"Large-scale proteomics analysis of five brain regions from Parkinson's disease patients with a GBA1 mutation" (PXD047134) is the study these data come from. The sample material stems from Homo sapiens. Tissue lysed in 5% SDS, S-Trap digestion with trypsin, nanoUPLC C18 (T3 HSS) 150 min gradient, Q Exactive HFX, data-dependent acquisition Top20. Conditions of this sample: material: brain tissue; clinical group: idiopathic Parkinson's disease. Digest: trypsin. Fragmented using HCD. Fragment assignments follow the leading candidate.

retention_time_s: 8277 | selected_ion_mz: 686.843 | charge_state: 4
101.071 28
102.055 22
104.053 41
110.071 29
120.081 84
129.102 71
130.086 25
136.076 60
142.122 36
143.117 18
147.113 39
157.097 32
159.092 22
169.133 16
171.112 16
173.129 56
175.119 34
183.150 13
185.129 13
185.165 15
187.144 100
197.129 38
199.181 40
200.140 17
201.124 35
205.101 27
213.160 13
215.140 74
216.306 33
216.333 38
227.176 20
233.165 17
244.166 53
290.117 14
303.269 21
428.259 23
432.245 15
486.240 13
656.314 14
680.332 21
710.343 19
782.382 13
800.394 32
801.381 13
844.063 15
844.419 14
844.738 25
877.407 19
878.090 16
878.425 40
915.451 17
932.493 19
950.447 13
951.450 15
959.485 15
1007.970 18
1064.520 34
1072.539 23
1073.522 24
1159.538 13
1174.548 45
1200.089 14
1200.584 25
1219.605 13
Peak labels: 101.071 = imm. Q; 104.053 = imm. M; 110.071 = imm. H; 120.081 = imm. F; 129.102 = y1-H2O; 130.086 = y1-NH3; 147.113 = y1; 187.144 = a2; 197.129 = b2-H2O; 215.140 = b2; 244.166 = y2; 290.117 = int(TMG); 432.245 = y4; 486.240 = b5-H2O; 800.394 = y21+++; 844.063 = y22+++; 915.451 = parent+++; 1007.970 = y17++; 1064.520 = y18++; 1072.539 = y9; 1200.089 = y21++; 1200.584 = b21++; 1219.605 = y10
Likeliest peptide: ITMGTLLNSDRDHAFLQFHN[Deamidated]STPK (75%); or ITMGTLLNSDRDHAFLQ[Deamidated]FHNSTPK (5%)
Too few site-determining ions to place the modification firmly.